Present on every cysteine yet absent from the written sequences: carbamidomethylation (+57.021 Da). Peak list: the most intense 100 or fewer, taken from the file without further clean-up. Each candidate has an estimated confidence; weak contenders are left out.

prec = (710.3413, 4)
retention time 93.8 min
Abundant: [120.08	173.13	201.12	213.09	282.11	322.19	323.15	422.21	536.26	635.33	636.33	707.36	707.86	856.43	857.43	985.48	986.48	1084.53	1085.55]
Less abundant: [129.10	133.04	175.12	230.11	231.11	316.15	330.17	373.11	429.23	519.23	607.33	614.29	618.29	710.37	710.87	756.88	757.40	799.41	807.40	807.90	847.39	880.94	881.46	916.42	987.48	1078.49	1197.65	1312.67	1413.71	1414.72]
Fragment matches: 175.12 y1 +R, 322.19 y2 +F, 614.29 y4 +YE, 799.41 y6 +GK, 856.43 y7 +G, 985.48 y8 +E, 1084.53 y9 +V, 1197.65 y10 +L, 1312.67 y11 +D, 1413.71 y12 +T, 707.36 y12++, 756.88 y13++ +V, 807.40 y14++ +T, 880.94 y15++ +F, 323.15 b3 +ANH, 422.21 b4 +V, 536.26 b5 +N, 635.33 b6 +V, 847.39 b8 +PD, 1078.49 b10 +CA, 519.23 b5-NH3, 618.29 b6-NH3, 607.33 a6, 173.13 int. TV-CO, 201.12 int. TV, 213.09 int. PD, 330.17 int. TDL, 373.11 int. PDC, 429.23 int. VTDL, 120.08 imm(F), 133.04 imm(C(cam)), 636.33 b6 isotope, 707.86 y12++ isotope, 807.90 y14++ isotope, 857.43 y7 isotope, 986.48 y8 isotope, 987.48 y8 2nd isotope, 1414.72 y12 isotope
Best candidate: ANHVNVPDCAFTVTDLVEGGKYEFR
ID confidence: 99%
Modifications: only the fixed ones; Theoretical neutral mass: 2837.3443 Da; Intensity explained: 85%; Bonds covered: 18 of 24

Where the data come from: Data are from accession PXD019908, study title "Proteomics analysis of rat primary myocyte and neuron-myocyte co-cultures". Species: Rattus norvegicus. Digestion: trypsin. Instrument = Q Exactive.